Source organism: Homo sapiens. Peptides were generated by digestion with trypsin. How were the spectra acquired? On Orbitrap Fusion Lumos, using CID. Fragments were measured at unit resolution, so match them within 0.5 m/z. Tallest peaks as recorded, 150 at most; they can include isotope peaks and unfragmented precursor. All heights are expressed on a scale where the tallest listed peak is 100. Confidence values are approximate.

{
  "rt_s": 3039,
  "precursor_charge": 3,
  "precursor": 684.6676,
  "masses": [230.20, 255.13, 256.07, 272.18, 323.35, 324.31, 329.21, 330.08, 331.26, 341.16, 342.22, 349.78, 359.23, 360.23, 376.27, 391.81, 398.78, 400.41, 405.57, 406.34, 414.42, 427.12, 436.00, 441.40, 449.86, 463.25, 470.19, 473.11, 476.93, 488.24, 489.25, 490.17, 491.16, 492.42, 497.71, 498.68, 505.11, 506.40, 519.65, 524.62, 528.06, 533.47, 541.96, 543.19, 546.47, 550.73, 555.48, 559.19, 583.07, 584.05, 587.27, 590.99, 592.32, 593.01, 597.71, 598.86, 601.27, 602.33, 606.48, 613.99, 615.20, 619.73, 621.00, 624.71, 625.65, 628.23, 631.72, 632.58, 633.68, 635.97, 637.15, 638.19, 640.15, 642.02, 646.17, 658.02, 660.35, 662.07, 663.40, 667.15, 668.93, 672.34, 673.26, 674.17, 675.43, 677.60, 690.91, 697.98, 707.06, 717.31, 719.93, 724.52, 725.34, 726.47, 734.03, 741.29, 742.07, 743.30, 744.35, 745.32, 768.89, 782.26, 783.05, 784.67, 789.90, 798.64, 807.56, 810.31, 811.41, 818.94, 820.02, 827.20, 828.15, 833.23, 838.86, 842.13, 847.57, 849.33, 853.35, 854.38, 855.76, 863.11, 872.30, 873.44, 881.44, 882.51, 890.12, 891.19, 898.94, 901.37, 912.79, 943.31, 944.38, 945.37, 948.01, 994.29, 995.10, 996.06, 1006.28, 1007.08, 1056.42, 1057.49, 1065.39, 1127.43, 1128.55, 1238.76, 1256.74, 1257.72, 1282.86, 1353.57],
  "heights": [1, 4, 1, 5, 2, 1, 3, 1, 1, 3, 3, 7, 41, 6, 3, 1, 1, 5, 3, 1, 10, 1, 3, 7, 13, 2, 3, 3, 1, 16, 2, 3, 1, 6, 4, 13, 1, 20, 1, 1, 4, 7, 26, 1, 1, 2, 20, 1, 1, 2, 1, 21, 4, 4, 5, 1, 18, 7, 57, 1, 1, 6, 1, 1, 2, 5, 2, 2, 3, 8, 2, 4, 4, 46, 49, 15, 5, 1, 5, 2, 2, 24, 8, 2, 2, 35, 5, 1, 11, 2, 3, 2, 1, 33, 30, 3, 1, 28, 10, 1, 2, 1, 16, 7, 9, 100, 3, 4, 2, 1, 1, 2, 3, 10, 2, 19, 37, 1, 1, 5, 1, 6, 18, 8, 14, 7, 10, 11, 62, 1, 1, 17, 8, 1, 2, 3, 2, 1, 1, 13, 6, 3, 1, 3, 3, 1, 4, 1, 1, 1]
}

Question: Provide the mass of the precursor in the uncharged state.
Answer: The calculation (m/z − 1.00728) × 3 returns 2050.981 Da.

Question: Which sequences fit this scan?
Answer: [TMT6plex]-ENS[Phospho]REALAEAALESPR
Match probability: 99%

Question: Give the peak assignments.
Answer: 272.18 = y2, 488.24 = y4, 601.27 = y5, 672.34 = y6, 743.30 = y7, 872.30 = y8, 943.31 = y9, 1056.42 = y10, 1127.43 = y11, 1256.74 = y12, 707.06 = y13^2+, 473.11 = b2, 640.15 = b3, 498.68 = b6^2+, 590.99 = b8^2+, 690.91 = b10^2+, 726.47 = b11^2+, 783.05 = b12^2+, 891.19 = b14^2+, 255.13 = y2-17, 341.16 = y3-18, 470.19 = y4-18, 349.78 = b4-98^2+, 414.42 = b5-98^2+, 449.86 = b6-98^2+, 506.40 = b7-98^2+, 541.96 = b8-98^2+, 606.48 = b9-98^2+, 646.17 = b9-18^2+, 642.02 = b10-98^2+, 677.60 = b11-98^2+, 734.03 = b12-98^2+, 842.13 = b14-98^2+, 359.23 = y3 or b1, 555.48 = b7^2+ or y11-18^2+, 798.64 = b13-98^2+ or y15-98^2+, 847.57 = y15^2+ or b13^2+, 489.25 = y4 isotope, 602.33 = y5 isotope, 673.26 = y6 isotope, 744.35 = y7 isotope, 873.44 = y8 isotope, 944.38 = y9 isotope, 1057.49 = y10 isotope, 1128.55 = y11 isotope, 1257.72 = y12 isotope

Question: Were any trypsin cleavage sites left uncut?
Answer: Uncut after R4; total 1.

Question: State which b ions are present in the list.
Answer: b2, b3, b6, b8, b10, b11, b12 and b14.